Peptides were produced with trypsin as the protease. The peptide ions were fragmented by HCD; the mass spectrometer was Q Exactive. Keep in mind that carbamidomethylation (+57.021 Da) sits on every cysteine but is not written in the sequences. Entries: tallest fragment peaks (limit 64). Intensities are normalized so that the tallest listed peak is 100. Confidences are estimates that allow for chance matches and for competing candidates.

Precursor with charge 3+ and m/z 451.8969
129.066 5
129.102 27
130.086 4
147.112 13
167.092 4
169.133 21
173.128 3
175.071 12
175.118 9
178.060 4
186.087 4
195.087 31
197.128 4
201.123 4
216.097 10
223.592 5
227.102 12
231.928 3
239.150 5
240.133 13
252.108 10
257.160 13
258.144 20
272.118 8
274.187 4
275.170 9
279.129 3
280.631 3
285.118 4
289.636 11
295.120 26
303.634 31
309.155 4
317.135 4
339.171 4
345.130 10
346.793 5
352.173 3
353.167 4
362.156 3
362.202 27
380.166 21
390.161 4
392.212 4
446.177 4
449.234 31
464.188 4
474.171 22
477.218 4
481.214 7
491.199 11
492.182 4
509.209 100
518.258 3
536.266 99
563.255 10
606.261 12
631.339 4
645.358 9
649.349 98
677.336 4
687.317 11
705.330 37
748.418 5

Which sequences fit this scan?
GHGQEPVISSSQK
Match probability: 99%

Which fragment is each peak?
129.102 -> y1-H2O | 130.086 -> y1-NH3 | 147.112 -> y1 | 167.092 -> a2 | 169.133 -> internal PV-CO | 173.128 -> internal IS-CO | 175.071 -> internal SS | 186.087 -> internal GQ | 195.087 -> b2 | 197.128 -> internal PV | 201.123 -> internal IS | 216.097 -> internal SQ | 227.102 -> internal EP | 252.108 -> b3 | 257.160 -> y2-H2O | 258.144 -> y2-NH3 | 275.170 -> y2 | 295.120 -> b6-NH3^2 | 303.634 -> b6^2 | 352.173 -> a4 | 353.167 -> b7^2 | 362.156 -> b4-H2O | 362.202 -> y3 | 380.166 -> b4 | 390.161 -> internal SSSQ | 449.234 -> y4 | 481.214 -> a5 | 491.199 -> b5-H2O | 492.182 -> b5-NH3 | 509.209 -> b5 | 518.258 -> y5-H2O | 536.266 -> y5 | 606.261 -> b6 | 631.339 -> y6-H2O | 649.349 -> y6 | 677.336 -> prec^2 | 687.317 -> b7-H2O | 705.330 -> b7 | 748.418 -> y7

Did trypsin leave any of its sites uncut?
The peptide contains none.

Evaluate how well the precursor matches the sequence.
m/z (calc) = 451.8968; error = +0.3 ppm.

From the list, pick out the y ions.
y1, y2, y3, y4, y5, y6 and y7.

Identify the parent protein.
Transmembrane 9 superfamily member 3 (TMN3, P40071), residues 33 to 45.